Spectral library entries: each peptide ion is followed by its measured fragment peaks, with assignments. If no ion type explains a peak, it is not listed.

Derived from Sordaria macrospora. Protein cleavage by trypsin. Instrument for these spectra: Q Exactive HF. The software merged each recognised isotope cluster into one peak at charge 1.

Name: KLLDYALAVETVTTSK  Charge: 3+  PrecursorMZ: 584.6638
129.103[386] "y1-H2O"
130.087[149] "y1-NH3"
136.076[615] "immonium Y"
143.118[185] "internal-AV-CO"
147.113[315] "y1"
157.134[138] "internal-AL-CO"
159.092[168] "y3-H2O²⁺"
171.113[129] "internal-AV"
173.129[214] "internal-TV-CO"
183.113[143] "internal-TV-H2O"
185.129[142] "internal-AL"
199.181[173] "internal-LL-CO"
201.124[415] "internal-TV"
227.176[112] "internal-LL"
229.119[315] "internal-LD"
234.145[202] "y2"
335.193[321] "y3"
409.243[98] "b7²⁺"
436.242[629] "y4"
463.222[229] "internal-LDYA"
470.299[112] "b4"
535.312[301] "y5"
633.360[283] "b5"
636.358[790] "y6"
704.400[999] "b6"
747.396[344] "y7-H2O"
765.399[997] "y7"
817.485[686] "b7"
846.461[104] "y8-H2O"
864.469[406] "y8"
888.523[738] "b8"
935.502[300] "y9"
Certainty: 0.99

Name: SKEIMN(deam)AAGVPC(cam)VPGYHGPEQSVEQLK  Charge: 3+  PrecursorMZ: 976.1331
216.135[122] "b2"
243.134[30] "internal-EI"
258.090[87] "internal-PC(cam)"
260.197[43] "y2"
327.166[68] "b3-H2O"
345.177[175] "b3"
357.159[125] "internal-VPC(cam)"
371.229[49] "y3-NH3"
430.267[40] "a4"
458.262[122] "b4"
589.304[91] "b5"
686.315[39] "b6-H2O"
704.326[120] "b6"
757.359[29] "b7-H2O"
775.369[34] "b7"
846.412[36] "b8"
1002.496[193] "b10"
1057.558[60] "y9"
1112.050[48] "y21²⁺"
1114.575[233] "y10"
1169.573[85] "y22²⁺"
1251.633[196] "y11"
1259.574[31] "b12"
1471.712[35] "y13"
1550.756[43] "y14-H2O"
1551.738[64] "y14-NH3"
1568.771[999] "y14"
1906.915[62] "y17-H2O"
1924.922[969] "y17"
2023.979[54] "y18"
2081.017[155] "y19"
2152.053[233] "y20"
2469.160[214] "y23"
Certainty: 0.99